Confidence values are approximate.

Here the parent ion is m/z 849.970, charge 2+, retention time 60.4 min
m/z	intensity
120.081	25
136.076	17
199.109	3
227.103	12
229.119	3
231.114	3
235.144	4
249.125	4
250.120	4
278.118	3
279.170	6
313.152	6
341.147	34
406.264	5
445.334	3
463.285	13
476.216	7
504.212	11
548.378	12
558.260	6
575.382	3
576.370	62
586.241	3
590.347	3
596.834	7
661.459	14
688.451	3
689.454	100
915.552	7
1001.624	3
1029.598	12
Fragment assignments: y2 (279.17), b1 (406.26), b2 (463.29), b3 (576.37), b4 (689.45), b6 (915.55), b7 (1029.60), a3 (548.38), a4 (661.46), internal PE-CO (199.11), internal PE (227.10), internal VE (229.12), internal PEN (341.15), internal PENY (504.21), Imm-F (120.08), Imm-Y (136.08)
Peptide call: [+304.2071]-TGLIPENYVEFL (very high, 99%)
Modified residues: a TMTpro tag on the N-terminus
Elemental formula: C74[13C]7H124N14[15N]2O23
Calculated mass: 1697.9201 Da
Bonds covered: 7 of 11
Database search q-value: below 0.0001
Taxon: Mus musculus
Residues the ladder does not order: P5-E6, Y8-E10, F11-L12

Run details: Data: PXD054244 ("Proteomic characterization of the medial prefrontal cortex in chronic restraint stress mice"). Sample species: Mus musculus. Recorded for this sample: material: medial prefrontal cortex. The proteins had been digested by trypsin. Acquisition was done on Orbitrap Fusion Lumos.